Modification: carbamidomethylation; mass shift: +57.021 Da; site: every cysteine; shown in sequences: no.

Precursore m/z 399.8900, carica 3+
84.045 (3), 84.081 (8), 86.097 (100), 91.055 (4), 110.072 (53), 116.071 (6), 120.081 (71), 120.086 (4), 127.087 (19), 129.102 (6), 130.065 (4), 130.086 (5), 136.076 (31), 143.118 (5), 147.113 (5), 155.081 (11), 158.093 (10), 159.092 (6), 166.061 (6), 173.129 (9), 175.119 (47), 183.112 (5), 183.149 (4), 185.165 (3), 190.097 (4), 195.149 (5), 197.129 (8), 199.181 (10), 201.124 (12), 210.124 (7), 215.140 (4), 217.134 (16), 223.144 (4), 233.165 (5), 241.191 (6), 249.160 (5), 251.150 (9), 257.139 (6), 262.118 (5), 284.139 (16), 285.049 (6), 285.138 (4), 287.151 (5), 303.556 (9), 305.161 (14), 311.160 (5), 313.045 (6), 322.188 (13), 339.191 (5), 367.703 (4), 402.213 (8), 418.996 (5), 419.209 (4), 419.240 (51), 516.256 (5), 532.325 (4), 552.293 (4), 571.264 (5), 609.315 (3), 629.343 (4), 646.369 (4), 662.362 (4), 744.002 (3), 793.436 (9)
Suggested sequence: GPIHFNLPFR (confident, 99%)
Modified residues: none | Chemical formula: C58H84N16O12 | Precursor mass error: +2.3 ppm | Matched intensity: 61% | Source protein: 2-succinyl-5-enolpyruvyl-6-hydroxy-3-cyclohexene-1-carboxylate synthase (menD, Q99V50) | Protein's organism: Staphylococcus aureus | Measured neutral mass: 1196.648 Da
Interpreted peaks:
84.045 (3) [none], 84.081 (8) [none], 86.097 (100) [imm. L/I], 91.055 (4) [none], 110.072 (53) [imm. H], 116.071 (6) [none], 120.081 (71) [imm. F], 120.086 (4) [none], 127.087 (19) [a2], 129.102 (6) [none], 130.065 (4) [none], 130.086 (5) [none], 136.076 (31) [none], 143.118 (5) [none], 147.113 (5) [none], 155.081 (11) [b2], 158.093 (10) [y1-NH3], 159.092 (6) [none], 166.061 (6) [none], 173.129 (9) [none], 175.119 (47) [y1], 183.112 (5) [none], 183.149 (4) [none], 185.165 (3) [none], 190.097 (4) [none], 195.149 (5) [none], 197.129 (8) [none], 199.181 (10) [none], 201.124 (12) [none], 210.124 (7) [y3²⁺], 215.140 (4) [none], 217.134 (16) [none], 223.144 (4) [none], 233.165 (5) [none], 241.191 (6) [none], 249.160 (5) [none], 251.150 (9) [int. IH], 257.139 (6) [none], 262.118 (5) [int. FN], 284.139 (16) [none], 285.049 (6) [none], 285.138 (4) [none], 287.151 (5) [none], 303.556 (9) [none], 305.161 (14) [y2-NH3], 311.160 (5) [none], 313.045 (6) [none], 322.188 (13) [y2], 339.191 (5) [none], 367.703 (4) [none], 402.213 (8) [y3-NH3], 418.996 (5) [none], 419.209 (4) [none], 419.240 (51) [y3], 516.256 (5) [none], 532.325 (4) [y4], 552.293 (4) [b5], 571.264 (5) [none], 609.315 (3) [int. PIHFN], 629.343 (4) [y5-NH3], 646.369 (4) [y5], 662.362 (4) [none], 744.002 (3) [none], 793.436 (9) [y6]

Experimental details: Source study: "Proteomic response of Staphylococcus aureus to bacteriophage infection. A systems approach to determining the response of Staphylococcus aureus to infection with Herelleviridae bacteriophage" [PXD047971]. The sample was obtained from Staphylococcus aureus. The sample: strain: SA191REV (sequence type 239); material: cells; medium: LB. Digestion: trypsin. Instrument for these spectra: Q Exactive HF.